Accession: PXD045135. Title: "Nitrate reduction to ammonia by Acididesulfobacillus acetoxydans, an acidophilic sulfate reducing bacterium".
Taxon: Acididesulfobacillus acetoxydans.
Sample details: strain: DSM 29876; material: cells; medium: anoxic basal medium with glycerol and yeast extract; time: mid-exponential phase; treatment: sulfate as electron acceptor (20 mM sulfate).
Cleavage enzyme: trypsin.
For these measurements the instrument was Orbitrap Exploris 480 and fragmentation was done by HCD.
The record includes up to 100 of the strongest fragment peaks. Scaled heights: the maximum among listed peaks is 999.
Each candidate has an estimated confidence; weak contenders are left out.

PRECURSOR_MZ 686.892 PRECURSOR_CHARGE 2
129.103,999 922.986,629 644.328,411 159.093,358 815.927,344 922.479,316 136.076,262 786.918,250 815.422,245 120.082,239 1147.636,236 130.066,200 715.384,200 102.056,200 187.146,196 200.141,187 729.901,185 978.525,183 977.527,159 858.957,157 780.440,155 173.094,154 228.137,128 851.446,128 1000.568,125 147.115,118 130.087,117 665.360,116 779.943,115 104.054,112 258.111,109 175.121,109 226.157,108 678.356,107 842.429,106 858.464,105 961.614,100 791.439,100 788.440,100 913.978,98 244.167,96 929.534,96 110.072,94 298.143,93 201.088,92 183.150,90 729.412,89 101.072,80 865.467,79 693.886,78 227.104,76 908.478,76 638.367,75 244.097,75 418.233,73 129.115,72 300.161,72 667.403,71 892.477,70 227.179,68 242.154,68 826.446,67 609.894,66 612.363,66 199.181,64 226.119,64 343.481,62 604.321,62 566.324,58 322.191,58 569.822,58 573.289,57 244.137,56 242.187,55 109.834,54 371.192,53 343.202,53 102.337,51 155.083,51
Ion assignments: y1 +R at 175.12, y5 at 678.36, y6 +I at 791.44, y7 +W at 977.53, y9 +GI at 1147.64, y10^2 +K at 638.37, b2 +PK at 226.16, Imm-Q at 101.07, Imm-E at 102.06, Imm-F at 120.08, Imm-R at 129.12, Imm-W at 159.09, y7 iso1 at 978.53
Top candidate: PKGIWIFVEQR (probable)
Modified residues: none; Formula: C66H101N17O15; Matched intensity: 18%; Species: Acididesulfobacillus acetoxydans; Measured neutral mass: 1371.769 Da; Order not fixed by the main ion series: G3-I4, F7-Q10